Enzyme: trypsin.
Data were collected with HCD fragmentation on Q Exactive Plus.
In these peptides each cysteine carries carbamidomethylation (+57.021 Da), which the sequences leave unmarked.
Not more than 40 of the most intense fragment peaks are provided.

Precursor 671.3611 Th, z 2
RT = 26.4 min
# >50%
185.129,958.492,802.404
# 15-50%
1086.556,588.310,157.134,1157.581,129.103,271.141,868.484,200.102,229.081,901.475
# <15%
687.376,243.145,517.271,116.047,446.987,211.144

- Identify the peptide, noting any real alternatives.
  IAAGAGVDVAEVNR
Confidence in the match: confident, 99%

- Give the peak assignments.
  517.271,y4
588.310,y5
687.376,y6
802.404,y7
901.475,y8
958.492,y9
1086.556,y11
1157.581,y12
185.129,b2
157.134,a2
200.102,int(AAG)
271.141,int(AAGA)